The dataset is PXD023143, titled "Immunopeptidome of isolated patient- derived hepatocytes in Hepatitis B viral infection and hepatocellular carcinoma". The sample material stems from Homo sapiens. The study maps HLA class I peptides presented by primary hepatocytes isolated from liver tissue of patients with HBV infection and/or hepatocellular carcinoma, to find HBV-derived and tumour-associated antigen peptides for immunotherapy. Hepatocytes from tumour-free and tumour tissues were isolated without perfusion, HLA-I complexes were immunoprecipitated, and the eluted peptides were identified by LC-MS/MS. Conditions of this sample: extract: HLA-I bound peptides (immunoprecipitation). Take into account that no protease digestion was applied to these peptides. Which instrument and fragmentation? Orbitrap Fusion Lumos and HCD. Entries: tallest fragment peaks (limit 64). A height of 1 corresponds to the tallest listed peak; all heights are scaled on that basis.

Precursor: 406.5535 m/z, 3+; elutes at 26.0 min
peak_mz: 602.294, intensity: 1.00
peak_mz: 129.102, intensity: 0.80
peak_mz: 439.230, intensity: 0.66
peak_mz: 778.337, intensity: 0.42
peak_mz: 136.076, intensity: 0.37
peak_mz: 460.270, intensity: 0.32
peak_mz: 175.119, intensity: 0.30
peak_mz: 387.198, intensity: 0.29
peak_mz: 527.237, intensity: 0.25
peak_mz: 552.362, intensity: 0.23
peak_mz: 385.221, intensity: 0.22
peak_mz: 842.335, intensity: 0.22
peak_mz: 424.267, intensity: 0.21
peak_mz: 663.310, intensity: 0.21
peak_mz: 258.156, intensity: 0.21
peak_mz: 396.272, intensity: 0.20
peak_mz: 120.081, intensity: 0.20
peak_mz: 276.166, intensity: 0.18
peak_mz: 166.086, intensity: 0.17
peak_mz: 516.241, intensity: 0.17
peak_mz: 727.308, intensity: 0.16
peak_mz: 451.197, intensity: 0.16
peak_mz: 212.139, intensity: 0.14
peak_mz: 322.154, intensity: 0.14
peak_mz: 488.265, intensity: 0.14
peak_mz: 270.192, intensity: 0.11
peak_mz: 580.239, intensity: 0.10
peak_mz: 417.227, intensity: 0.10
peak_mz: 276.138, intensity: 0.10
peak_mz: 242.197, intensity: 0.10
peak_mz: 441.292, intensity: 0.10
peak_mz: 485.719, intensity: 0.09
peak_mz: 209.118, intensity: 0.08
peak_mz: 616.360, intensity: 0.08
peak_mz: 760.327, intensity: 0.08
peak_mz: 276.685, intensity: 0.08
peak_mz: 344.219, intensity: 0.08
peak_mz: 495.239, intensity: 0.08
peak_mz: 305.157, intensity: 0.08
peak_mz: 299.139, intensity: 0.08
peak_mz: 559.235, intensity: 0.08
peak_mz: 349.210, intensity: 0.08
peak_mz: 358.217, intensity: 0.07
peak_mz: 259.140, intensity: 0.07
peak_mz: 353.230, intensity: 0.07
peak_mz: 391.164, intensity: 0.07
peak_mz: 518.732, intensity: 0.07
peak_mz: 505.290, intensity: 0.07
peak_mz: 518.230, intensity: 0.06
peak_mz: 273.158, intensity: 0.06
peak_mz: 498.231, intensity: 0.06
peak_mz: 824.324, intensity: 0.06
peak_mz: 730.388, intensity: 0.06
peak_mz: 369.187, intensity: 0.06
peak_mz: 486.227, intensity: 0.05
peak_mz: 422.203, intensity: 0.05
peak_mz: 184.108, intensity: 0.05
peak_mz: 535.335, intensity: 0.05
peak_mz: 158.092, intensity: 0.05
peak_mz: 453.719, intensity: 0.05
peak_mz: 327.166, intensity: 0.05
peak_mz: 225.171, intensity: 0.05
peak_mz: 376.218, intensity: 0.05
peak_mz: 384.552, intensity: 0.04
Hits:
- RIM[Oxidation]AKYYTR [almost certain, 99%]
Elemental formula: C54H88N16O14S
Theoretical neutral mass: 1216.6387 Da
Backbone bonds with an ion: 7 of 8
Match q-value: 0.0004
Protein match: 26S proteasome non-ATPase regulatory subunit 12 (PSMD12, O00232)
Residues: 364-372
Species: Homo sapiens
Precursor neutral mass: 1216.639 Da
Stretches of unproven order: R1-I2
Ion assignments:
peak_mz: 602.294, intensity: 1.00, annotation: y4+
peak_mz: 129.102, intensity: 0.80, annotation: none
peak_mz: 439.230, intensity: 0.66, annotation: y3+
peak_mz: 778.337, intensity: 0.42, annotation: none
peak_mz: 136.076, intensity: 0.37, annotation: immonium Y
peak_mz: 460.270, intensity: 0.32, annotation: a4+
peak_mz: 175.119, intensity: 0.30, annotation: y1+
peak_mz: 387.198, intensity: 0.29, annotation: none
peak_mz: 527.237, intensity: 0.25, annotation: none
peak_mz: 552.362, intensity: 0.23, annotation: b5-CH4SO+
peak_mz: 385.221, intensity: 0.22, annotation: precursor-CH4SO+++
peak_mz: 842.335, intensity: 0.22, annotation: none
peak_mz: 424.267, intensity: 0.21, annotation: b4-CH4SO+
peak_mz: 663.310, intensity: 0.21, annotation: none
peak_mz: 258.156, intensity: 0.21, annotation: y2-H2O+
peak_mz: 396.272, intensity: 0.20, annotation: none
peak_mz: 120.081, intensity: 0.20, annotation: none
peak_mz: 276.166, intensity: 0.18, annotation: y2+
peak_mz: 166.086, intensity: 0.17, annotation: none
peak_mz: 516.241, intensity: 0.17, annotation: none
peak_mz: 727.308, intensity: 0.16, annotation: none
peak_mz: 451.197, intensity: 0.16, annotation: none
peak_mz: 212.139, intensity: 0.14, annotation: none
peak_mz: 322.154, intensity: 0.14, annotation: none
peak_mz: 488.265, intensity: 0.14, annotation: b4+
peak_mz: 270.192, intensity: 0.11, annotation: b2+
peak_mz: 580.239, intensity: 0.10, annotation: none
peak_mz: 417.227, intensity: 0.10, annotation: b3+
peak_mz: 276.138, intensity: 0.10, annotation: none
peak_mz: 242.197, intensity: 0.10, annotation: a2+
peak_mz: 441.292, intensity: 0.10, annotation: none
peak_mz: 485.719, intensity: 0.09, annotation: none
peak_mz: 209.118, intensity: 0.08, annotation: b3++
peak_mz: 616.360, intensity: 0.08, annotation: b5+
peak_mz: 760.327, intensity: 0.08, annotation: none
peak_mz: 276.685, intensity: 0.08, annotation: none
peak_mz: 344.219, intensity: 0.08, annotation: none
peak_mz: 495.239, intensity: 0.08, annotation: none
peak_mz: 305.157, intensity: 0.08, annotation: none
peak_mz: 299.139, intensity: 0.08, annotation: none
peak_mz: 559.235, intensity: 0.08, annotation: none
peak_mz: 349.210, intensity: 0.08, annotation: none
peak_mz: 358.217, intensity: 0.07, annotation: none
peak_mz: 259.140, intensity: 0.07, annotation: y2-NH3+
peak_mz: 353.230, intensity: 0.07, annotation: b3-CH4SO+
peak_mz: 391.164, intensity: 0.07, annotation: none
peak_mz: 518.732, intensity: 0.07, annotation: none
peak_mz: 505.290, intensity: 0.07, annotation: none
peak_mz: 518.230, intensity: 0.06, annotation: none
peak_mz: 273.158, intensity: 0.06, annotation: none
peak_mz: 498.231, intensity: 0.06, annotation: none
peak_mz: 824.324, intensity: 0.06, annotation: none
peak_mz: 730.388, intensity: 0.06, annotation: y5+
peak_mz: 369.187, intensity: 0.06, annotation: none
peak_mz: 486.227, intensity: 0.05, annotation: none
peak_mz: 422.203, intensity: 0.05, annotation: y3-NH3+
peak_mz: 184.108, intensity: 0.05, annotation: none
peak_mz: 535.335, intensity: 0.05, annotation: none
peak_mz: 158.092, intensity: 0.05, annotation: y1-NH3+
peak_mz: 453.719, intensity: 0.05, annotation: none
peak_mz: 327.166, intensity: 0.05, annotation: none
peak_mz: 225.171, intensity: 0.05, annotation: none
peak_mz: 376.218, intensity: 0.05, annotation: none
peak_mz: 384.552, intensity: 0.04, annotation: none